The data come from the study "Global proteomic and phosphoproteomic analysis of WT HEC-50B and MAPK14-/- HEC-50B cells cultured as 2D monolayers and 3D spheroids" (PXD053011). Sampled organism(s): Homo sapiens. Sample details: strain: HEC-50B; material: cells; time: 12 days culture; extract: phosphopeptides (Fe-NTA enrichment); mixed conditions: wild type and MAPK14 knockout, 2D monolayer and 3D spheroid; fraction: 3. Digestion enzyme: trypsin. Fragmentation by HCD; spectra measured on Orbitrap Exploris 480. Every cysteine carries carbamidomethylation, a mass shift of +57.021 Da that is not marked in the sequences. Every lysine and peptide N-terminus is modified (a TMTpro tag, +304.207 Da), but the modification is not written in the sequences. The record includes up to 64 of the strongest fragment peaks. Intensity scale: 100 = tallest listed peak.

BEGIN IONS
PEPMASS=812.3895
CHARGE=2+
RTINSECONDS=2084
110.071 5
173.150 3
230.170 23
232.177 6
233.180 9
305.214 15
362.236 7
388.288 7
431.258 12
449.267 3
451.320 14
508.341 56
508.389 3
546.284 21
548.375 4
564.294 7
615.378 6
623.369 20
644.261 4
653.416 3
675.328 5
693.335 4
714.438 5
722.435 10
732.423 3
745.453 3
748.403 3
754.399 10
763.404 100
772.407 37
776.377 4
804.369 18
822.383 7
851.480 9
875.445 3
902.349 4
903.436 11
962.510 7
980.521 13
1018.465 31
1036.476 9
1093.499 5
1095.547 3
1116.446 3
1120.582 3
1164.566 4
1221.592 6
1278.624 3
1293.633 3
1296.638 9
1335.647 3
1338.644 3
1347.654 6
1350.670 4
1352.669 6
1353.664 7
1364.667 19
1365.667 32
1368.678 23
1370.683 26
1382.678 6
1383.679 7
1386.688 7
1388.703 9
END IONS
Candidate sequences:
- GS(ph)DEEVDGK: 99%
PTMs: phosphorylation on S2 | Matched intensity: 51% | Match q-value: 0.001 | Precursor neutral mass: 1622.764 Da | Cleavage: one end was not made by the enzyme
Peak labels:
763.404: precursor-H3PO4^2
508.341: y2
1018.465: b7-H3PO4
546.284: b3-H3PO4
623.369: y3
804.369: b5-H3PO4
305.214: cleaved tag
451.320: y1
980.521: y6
431.258: b2-H3PO4
903.436: b6-H3PO4
722.435: y4
851.480: y5
362.236: b1
962.510: y6-H2O
675.328: b4-H3PO4
1164.566: y8-H3PO4
902.349: b5
644.261: b3
1095.547: y7
1116.446: b7